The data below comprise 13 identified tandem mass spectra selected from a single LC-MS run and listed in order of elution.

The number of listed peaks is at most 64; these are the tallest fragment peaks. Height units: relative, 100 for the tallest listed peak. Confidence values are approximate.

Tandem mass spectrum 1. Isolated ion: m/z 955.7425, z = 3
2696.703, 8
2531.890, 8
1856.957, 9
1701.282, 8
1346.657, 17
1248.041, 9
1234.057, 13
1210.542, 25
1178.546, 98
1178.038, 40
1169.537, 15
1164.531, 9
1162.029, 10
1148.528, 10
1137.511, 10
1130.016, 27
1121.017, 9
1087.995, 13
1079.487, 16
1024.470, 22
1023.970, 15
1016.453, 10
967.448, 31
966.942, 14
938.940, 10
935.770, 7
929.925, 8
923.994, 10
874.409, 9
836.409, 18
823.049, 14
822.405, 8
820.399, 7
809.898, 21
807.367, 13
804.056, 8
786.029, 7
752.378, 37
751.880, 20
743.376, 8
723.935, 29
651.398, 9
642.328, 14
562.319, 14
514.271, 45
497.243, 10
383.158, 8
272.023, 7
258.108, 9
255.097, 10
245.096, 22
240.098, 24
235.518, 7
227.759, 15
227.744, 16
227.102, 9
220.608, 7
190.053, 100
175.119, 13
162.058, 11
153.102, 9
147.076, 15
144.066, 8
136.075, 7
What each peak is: {"175.119": "y1+ +R", "514.271": "y5+", "642.328": "y6+ +Q", "836.409": "y8+ +GH", "1079.487": "y11+ +GGE", "1346.657": "y14+ +PLG", "751.880": "y15++ +R", "966.942": "y19++", "1023.970": "y20++ +N", "1087.995": "y21++ +Q", "190.053": "b1+ +(+42.01)-M(+15.99)", "497.243": "y5-NH3+", "743.376": "y15-NH3++", "929.925": "y18-NH3++", "255.097": "b2-CH4SO+", "383.158": "b3-CH4SO+", "162.058": "a1+", "967.448": "y19++ isotope", "1024.470": "y20++ isotope"}
Top candidate: (+42.01)-M(+15.99)EQPM(+15.99)QNGEEDRPLGGGEGHQPAGNR
ID confidence: 90%
Modifications: acetylation on the N-terminus, oxidation on M1 and oxidation on M5
Mass error: -5.1 ppm
Residues the ladder does not order: E2-M5, G8-D11, P13-G15, G16-E18, G19-H20, P22-N25

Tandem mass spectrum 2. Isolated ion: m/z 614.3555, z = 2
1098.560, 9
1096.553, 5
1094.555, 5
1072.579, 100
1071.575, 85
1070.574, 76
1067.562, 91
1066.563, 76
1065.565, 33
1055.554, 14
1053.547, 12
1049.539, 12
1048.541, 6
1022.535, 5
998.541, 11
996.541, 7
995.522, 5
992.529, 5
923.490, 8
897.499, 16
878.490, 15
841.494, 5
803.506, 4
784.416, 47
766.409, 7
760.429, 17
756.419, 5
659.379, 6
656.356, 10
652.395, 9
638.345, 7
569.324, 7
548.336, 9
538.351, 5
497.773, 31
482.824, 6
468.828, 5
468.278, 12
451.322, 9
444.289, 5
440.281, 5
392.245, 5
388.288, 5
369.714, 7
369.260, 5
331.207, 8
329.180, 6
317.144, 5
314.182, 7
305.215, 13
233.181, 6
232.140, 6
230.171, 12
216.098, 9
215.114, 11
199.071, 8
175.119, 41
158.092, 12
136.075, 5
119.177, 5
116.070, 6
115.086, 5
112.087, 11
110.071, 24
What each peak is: {"175.119": "y1+ +R", "232.140": "y2+ +G", "331.207": "y3+ +V", "444.289": "y4+ +I", "659.379": "y6+ +SQ", "760.429": "y7+ +T", "468.278": "b1+ +(+304.21)-Y", "569.324": "b2+ +T", "656.356": "b3+ +S", "784.416": "b4+ +Q", "897.499": "b5+ +I", "158.092": "y1-NH3+", "215.114": "y2-NH3+", "314.182": "y3-NH3+", "638.345": "b3-H2O+", "766.409": "b4-H2O+", "440.281": "a1+", "756.419": "a4+", "317.144": "internal TSQ", "329.180": "internal SQI", "112.087": "R-NH3 immonium", "136.075": "Y immonium", "305.215": "tag ion"}
Top candidate: (+304.21)-YTSQIVGR
ID confidence: 99%
Modifications: a TMTpro tag on the N-terminus
Mass error: +1.7 ppm
Residues the ladder does not order: none

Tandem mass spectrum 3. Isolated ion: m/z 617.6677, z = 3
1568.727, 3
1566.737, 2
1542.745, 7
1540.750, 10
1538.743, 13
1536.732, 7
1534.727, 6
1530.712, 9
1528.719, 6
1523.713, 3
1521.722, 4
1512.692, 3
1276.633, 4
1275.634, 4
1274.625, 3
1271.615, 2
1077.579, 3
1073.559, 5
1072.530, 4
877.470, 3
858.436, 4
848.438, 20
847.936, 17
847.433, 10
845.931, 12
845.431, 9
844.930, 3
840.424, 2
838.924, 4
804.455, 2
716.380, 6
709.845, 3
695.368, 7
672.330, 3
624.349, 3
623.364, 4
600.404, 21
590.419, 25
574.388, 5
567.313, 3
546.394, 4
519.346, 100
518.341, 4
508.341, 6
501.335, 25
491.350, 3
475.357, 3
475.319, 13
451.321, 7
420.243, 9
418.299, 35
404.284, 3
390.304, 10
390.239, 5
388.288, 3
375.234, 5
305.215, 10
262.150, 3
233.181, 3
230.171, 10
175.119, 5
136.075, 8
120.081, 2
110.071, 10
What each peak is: {"451.321": "y1+ +K(+304.21)", "508.341": "y2+ +G", "623.364": "y3+ +D", "390.239": "y4++ +R", "716.380": "y9++", "420.243": "b1+ +(+304.21)-D", "567.313": "b2+ +F", "695.368": "b3+ +Q", "858.436": "b4+ +Y", "1072.530": "b6+ +VD", "672.330": "b8++ +RD", "877.470": "y5-NH3+", "840.424": "b4-H2O+", "120.081": "F immonium", "136.075": "Y immonium", "305.215": "tag ion"}
Top candidate: (+304.21)-DFQYVDRDGK(+304.21)
ID confidence: 90%
Modifications: a TMTpro tag on the N-terminus and a TMTpro tag on K10
Mass error: -0.4 ppm
Residues the ladder does not order: V5-D6

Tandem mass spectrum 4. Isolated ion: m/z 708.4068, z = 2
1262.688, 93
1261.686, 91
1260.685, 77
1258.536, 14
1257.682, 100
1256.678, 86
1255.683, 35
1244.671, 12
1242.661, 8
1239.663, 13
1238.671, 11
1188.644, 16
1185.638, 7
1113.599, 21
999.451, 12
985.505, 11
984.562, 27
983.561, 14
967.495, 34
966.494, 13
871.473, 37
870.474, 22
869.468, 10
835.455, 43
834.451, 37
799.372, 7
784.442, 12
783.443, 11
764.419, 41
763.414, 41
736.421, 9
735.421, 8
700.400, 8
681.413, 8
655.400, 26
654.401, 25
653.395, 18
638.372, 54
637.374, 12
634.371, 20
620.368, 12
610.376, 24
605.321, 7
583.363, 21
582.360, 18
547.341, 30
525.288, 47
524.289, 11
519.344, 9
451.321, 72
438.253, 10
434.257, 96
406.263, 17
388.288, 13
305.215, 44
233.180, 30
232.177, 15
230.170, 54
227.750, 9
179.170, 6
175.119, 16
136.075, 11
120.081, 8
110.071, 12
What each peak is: {"451.321": "y1+ +K(+304.21)", "582.360": "y2+ +M", "653.395": "y3+ +A", "869.468": "y5+ +SE", "434.257": "b1+ +(+304.21)-E", "547.341": "b2+ +I", "634.371": "b3+ +S", "763.414": "b4+ +E", "834.451": "b5+ +A", "764.419": "y4-H2O+", "406.263": "a1+", "519.344": "a2+", "735.421": "a4+", "305.215": "tag ion"}
Top candidate: (+304.21)-EISEAMK(+304.21)
ID confidence: 99%
Modifications: a TMTpro tag on the N-terminus and a TMTpro tag on K7
Mass error: +0.2 ppm
Residues the ladder does not order: none

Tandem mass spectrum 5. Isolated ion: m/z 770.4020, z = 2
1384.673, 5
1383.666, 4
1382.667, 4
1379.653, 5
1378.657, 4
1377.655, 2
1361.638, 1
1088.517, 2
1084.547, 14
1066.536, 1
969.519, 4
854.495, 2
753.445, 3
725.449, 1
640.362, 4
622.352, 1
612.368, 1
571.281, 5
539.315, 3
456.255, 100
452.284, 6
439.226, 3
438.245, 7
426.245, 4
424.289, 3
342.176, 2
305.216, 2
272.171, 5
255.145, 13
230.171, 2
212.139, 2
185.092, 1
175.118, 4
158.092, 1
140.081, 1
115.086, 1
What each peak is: {"175.118": "y1+ +R", "272.171": "y2+ +P", "456.255": "y4+ +PS", "571.281": "y5+ +D", "1088.517": "y10+", "452.284": "b1+ +(+304.21)-F", "539.315": "b2+ +S", "640.362": "b3+ +T", "753.445": "b4+ +L", "854.495": "b5+ +T", "969.519": "b6+ +D", "1084.547": "b7+ +D", "158.092": "y1-NH3+", "255.145": "y2-NH3+", "342.176": "y3-NH3+", "438.245": "y4-H2O+", "439.226": "y4-NH3+", "622.352": "b3-H2O+", "1066.536": "b7-H2O+", "424.289": "a1+", "612.368": "a3+", "725.449": "a4+", "185.092": "internal PS", "305.216": "tag ion"}
Top candidate: (+304.21)-FSTLTDDPSPR
ID confidence: 99%
Modifications: a TMTpro tag on the N-terminus
Mass error: -0.4 ppm
Residues the ladder does not order: P8-S9

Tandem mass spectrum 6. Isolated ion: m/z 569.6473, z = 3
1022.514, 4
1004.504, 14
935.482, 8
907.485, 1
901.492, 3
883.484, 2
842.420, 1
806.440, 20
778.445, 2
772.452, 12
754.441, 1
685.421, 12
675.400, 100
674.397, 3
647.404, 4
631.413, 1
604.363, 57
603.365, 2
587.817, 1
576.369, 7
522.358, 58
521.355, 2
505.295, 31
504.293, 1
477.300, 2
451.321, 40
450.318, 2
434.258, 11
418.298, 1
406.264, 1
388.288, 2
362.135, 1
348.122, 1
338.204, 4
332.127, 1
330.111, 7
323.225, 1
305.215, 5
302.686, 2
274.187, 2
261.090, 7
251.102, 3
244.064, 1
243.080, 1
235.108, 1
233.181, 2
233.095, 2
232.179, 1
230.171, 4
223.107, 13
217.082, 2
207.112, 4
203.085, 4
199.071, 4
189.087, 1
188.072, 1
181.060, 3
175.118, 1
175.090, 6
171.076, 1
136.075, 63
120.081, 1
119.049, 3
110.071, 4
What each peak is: {"451.321": "y1+ +K(+304.21)", "522.358": "y2+ +A", "685.421": "y3+ +Y", "772.452": "y4+ +S", "901.492": "y5+ +E", "434.258": "b1+ +(+304.21)-E", "505.295": "b2+ +A", "604.363": "b3+ +V", "675.400": "b4+ +A", "806.440": "b5+ +M", "935.482": "b6+ +E", "1022.514": "b7+ +S", "754.441": "y4-H2O+", "883.484": "y5-H2O+", "1004.504": "b7-H2O+", "406.264": "a1+", "477.300": "a2+", "576.369": "a3+", "647.404": "a4+", "778.445": "a5+", "907.485": "a6+", "175.090": "internal AM-CO", "189.087": "internal ES-CO", "199.071": "internal ES-H2O", "203.085": "internal AM", "207.112": "internal YA-CO", "217.082": "internal ES", "223.107": "internal SY-CO", "233.095": "internal ME-CO", "235.108": "internal YA", "243.080": "internal ME-H2O", "251.102": "internal SY", "261.090": "internal ME", "330.111": "internal MES-H2O", "332.127": "internal AME", "348.122": "internal MES", "136.075": "Y immonium", "305.215": "tag ion"}
Top candidate: (+304.21)-EAVAMESYAK(+304.21)
ID confidence: 99%
Modifications: a TMTpro tag on the N-terminus and a TMTpro tag on K10
Mass error: -0.3 ppm
Residues the ladder does not order: none

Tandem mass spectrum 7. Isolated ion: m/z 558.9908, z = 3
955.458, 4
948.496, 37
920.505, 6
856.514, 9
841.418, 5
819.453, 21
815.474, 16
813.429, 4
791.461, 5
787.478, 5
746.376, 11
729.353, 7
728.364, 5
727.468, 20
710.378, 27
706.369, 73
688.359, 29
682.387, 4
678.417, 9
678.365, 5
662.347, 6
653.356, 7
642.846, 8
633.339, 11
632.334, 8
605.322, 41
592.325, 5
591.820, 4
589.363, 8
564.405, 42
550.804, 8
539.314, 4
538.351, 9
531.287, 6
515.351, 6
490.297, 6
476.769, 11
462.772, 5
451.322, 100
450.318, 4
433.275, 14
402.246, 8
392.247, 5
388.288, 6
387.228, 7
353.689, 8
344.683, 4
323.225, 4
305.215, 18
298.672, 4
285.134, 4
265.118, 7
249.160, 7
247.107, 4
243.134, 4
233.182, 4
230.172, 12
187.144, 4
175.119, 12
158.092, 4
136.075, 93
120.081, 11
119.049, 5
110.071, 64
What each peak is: {"451.322": "y1+ +K(+304.21)", "564.405": "y2+ +L", "727.468": "y3+ +Y", "856.514": "y4+ +E", "433.275": "b1+ +(+304.21)-Q", "490.297": "b2+ +G", "605.322": "b3+ +D", "706.369": "b4+ +T", "819.453": "b5+ +I", "948.496": "b6+ +E", "688.359": "b4-H2O+", "791.461": "a5+", "920.505": "a6+", "243.134": "internal IE", "136.075": "Y immonium", "305.215": "tag ion"}
Top candidate: (+304.21)-QGDTIEYLK(+304.21)
ID confidence: 99%
Modifications: a TMTpro tag on the N-terminus and a TMTpro tag on K9
Mass error: +1.2 ppm
Residues the ladder does not order: none

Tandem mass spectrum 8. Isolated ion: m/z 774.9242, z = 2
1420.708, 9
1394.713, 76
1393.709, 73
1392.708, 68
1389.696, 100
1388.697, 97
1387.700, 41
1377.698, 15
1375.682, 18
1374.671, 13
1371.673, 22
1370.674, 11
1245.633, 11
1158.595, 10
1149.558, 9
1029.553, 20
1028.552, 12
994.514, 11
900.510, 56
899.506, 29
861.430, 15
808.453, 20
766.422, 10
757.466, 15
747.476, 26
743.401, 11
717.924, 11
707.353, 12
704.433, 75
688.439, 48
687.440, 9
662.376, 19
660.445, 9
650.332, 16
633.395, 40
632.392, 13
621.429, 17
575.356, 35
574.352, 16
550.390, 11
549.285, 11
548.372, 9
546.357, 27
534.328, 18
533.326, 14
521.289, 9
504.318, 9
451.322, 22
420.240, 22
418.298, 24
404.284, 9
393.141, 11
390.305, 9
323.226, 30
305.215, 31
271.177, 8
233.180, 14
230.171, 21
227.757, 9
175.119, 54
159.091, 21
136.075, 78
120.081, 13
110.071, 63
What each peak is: {"175.119": "y1+ +R", "899.506": "y8+", "1028.552": "y9+ +E", "521.289": "b2+ +(+304.21)-SE", "650.332": "b3+ +E", "707.353": "b4+ +G", "861.430": "b6+ +PG", "271.177": "y2-NH3+", "159.091": "W immonium", "305.215": "tag ion"}
Top candidate: (+304.21)-SEEGPGWTILR
ID confidence: 90%
Modifications: a TMTpro tag on the N-terminus
Mass error: +4.5 ppm
Residues the ladder does not order: S1-E2, P5-G6, W7-L10

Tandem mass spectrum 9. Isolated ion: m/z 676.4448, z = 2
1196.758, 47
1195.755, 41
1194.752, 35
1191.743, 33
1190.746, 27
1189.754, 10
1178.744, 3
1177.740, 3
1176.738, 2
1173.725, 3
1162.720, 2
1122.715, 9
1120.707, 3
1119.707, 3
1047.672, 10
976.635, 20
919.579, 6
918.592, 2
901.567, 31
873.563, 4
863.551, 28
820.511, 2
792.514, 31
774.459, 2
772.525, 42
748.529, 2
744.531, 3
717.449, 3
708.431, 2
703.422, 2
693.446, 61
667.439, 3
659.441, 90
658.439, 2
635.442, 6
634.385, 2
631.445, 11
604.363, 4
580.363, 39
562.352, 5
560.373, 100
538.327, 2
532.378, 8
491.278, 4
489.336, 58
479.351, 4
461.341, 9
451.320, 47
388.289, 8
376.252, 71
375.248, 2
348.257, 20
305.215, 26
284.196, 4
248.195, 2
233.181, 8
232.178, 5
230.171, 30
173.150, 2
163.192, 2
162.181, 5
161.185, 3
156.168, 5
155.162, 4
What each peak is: {"451.320": "y1+ +K(+304.21)", "580.363": "y2+ +E", "693.446": "y3+ +L", "792.514": "y4+ +V", "863.551": "y5+ +A", "976.635": "y6+ +L", "376.252": "b1+ +(+304.21)-A", "489.336": "b2+ +L", "560.373": "b3+ +A", "659.441": "b4+ +V", "772.525": "b5+ +L", "901.567": "b6+ +E", "562.352": "y2-H2O+", "348.257": "a1+", "461.341": "a2+", "532.378": "a3+", "631.445": "a4+", "744.531": "a5+", "667.439": "p-H2O++", "284.196": "internal LAV", "305.215": "tag ion"}
Top candidate: (+304.21)-ALAVLEK(+304.21)
ID confidence: 99%
Modifications: a TMTpro tag on the N-terminus and a TMTpro tag on K7
Mass error: +1.4 ppm
Residues the ladder does not order: none

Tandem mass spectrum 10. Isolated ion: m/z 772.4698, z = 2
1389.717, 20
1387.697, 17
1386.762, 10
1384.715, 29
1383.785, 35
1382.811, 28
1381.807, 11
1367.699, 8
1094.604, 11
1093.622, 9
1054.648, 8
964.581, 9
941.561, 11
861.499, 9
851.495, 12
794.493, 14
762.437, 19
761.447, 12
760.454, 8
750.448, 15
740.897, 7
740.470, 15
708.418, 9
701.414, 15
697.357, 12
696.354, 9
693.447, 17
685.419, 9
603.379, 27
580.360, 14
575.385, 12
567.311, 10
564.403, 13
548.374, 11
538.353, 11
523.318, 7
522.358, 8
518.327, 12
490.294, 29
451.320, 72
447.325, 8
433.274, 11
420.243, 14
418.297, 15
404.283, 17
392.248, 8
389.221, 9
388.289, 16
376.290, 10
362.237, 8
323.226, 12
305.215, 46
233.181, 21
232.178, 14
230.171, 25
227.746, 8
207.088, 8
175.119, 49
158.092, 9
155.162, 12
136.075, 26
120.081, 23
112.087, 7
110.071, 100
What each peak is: {"451.320": "y1+ +K(+304.21)", "580.360": "y2+ +E", "693.447": "y3+ +L", "794.493": "y4+ +T", "941.561": "y5+ +F", "1054.648": "y6+ +I", "362.237": "b1+ +(+304.21)-G", "490.294": "b2+ +Q", "603.379": "b3+ +I", "750.448": "b4+ +F", "851.495": "b5+ +T", "964.581": "b6+ +L", "1093.622": "b7+ +E", "575.385": "a3+", "389.221": "internal QIF", "120.081": "F immonium", "305.215": "tag ion"}
Top candidate: (+304.21)-GQIFTLEK(+304.21)
ID confidence: 99%
Modifications: a TMTpro tag on the N-terminus and a TMTpro tag on K8
Mass error: -1.1 ppm
Residues the ladder does not order: none

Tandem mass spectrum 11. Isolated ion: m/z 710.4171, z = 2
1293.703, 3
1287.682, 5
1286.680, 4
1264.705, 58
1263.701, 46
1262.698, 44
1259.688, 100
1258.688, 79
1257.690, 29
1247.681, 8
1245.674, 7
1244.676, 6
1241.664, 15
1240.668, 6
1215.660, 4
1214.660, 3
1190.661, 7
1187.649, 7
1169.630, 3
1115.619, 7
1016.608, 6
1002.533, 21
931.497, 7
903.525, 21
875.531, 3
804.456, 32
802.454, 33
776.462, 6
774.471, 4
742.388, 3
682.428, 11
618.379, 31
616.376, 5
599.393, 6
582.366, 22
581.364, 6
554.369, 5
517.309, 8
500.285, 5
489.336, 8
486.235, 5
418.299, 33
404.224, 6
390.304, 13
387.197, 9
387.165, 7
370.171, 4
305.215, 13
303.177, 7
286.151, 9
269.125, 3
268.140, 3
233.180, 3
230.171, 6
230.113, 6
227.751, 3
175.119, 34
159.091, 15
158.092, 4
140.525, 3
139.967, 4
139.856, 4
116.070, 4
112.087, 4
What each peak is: {"175.119": "y1+ +R", "303.177": "y2+ +Q", "404.224": "y3+ +T", "517.309": "y4+ +L", "616.376": "y5+ +V", "802.454": "y6+ +W", "931.497": "y7+ +E", "1002.533": "y8+ +A", "418.299": "b1+ +(+304.21)-L", "489.336": "b2+ +A", "618.379": "b3+ +E", "804.456": "b4+ +W", "903.525": "b5+ +V", "1016.608": "b6+ +L", "158.092": "y1-NH3+", "286.151": "y2-NH3+", "387.197": "y3-NH3+", "500.285": "y4-NH3+", "390.304": "a1+", "776.462": "a4+", "875.531": "a5+", "387.165": "internal AEW", "486.235": "internal AEWV", "112.087": "R-NH3 immonium", "159.091": "W immonium", "305.215": "tag ion"}
Top candidate: (+304.21)-LAEWVLTQR
ID confidence: 99%
Modifications: a TMTpro tag on the N-terminus
Mass error: -0.7 ppm
Residues the ladder does not order: none

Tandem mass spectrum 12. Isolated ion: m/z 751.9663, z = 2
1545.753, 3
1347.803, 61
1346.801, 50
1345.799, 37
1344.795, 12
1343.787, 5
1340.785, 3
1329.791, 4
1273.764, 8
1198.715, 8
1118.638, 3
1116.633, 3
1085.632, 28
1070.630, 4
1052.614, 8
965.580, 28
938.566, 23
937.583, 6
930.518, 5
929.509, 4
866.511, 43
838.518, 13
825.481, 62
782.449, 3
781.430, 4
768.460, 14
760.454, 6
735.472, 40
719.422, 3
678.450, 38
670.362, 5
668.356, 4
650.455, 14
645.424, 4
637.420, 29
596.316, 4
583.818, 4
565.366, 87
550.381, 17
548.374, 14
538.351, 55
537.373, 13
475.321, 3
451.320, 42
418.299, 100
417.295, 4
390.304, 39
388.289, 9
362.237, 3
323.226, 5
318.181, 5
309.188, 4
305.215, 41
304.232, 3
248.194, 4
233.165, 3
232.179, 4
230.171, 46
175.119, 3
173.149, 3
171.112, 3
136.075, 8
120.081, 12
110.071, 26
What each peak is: {"451.320": "y1+ +K(+304.21)", "538.351": "y2+ +S", "637.420": "y3+ +V", "768.460": "y4+ +M", "825.481": "y5+ +G", "938.566": "y6+ +I", "1085.632": "y7+ +F", "418.299": "b1+ +(+304.21)-L", "565.366": "b2+ +F", "678.450": "b3+ +I", "735.472": "b4+ +G", "866.511": "b5+ +M", "965.580": "b6+ +V", "1052.614": "b7+ +S", "390.304": "a1+", "537.373": "a2+", "650.455": "a3+", "838.518": "a5+", "937.583": "a6+", "171.112": "internal IG", "318.181": "internal FIG", "120.081": "F immonium", "305.215": "tag ion"}
Top candidate: (+304.21)-LFIGMVSK(+304.21)
ID confidence: 99%
Modifications: a TMTpro tag on the N-terminus and a TMTpro tag on K8
Mass error: -0.5 ppm
Residues the ladder does not order: none

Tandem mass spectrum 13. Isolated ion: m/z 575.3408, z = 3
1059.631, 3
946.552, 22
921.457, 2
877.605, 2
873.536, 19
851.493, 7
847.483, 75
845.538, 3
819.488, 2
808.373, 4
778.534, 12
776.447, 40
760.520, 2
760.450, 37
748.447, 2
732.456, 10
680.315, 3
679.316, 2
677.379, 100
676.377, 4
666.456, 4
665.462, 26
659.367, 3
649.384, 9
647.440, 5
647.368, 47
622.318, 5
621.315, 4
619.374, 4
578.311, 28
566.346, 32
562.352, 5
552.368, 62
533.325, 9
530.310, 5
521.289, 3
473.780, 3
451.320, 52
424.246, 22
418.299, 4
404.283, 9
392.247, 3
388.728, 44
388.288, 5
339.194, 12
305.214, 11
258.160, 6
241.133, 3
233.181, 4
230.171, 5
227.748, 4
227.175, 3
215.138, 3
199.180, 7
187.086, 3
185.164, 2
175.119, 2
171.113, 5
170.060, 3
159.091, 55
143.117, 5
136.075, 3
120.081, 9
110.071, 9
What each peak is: {"451.320": "y1+ +K(+304.21)", "566.346": "y2+ +D", "851.493": "y4+ +WV", "404.283": "b1+ +(+304.21)-V", "533.325": "b2+ +E", "647.368": "b3+ +N", "760.450": "b4+ +L", "873.536": "b5+ +L", "619.374": "a3+", "732.456": "a4+", "845.538": "a5+", "159.091": "W immonium", "305.214": "tag ion"}
Top candidate: (+304.21)-VENLLWVDK(+304.21)
ID confidence: 90%
Modifications: a TMTpro tag on the N-terminus and a TMTpro tag on K9
Mass error: -9.3 ppm
Residues the ladder does not order: W6-V7

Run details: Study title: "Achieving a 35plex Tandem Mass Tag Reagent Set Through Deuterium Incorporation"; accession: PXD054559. Material from Homo sapiens was analysed. Sample details: material: cells. Digest: trypsin. Fragmented by HCD.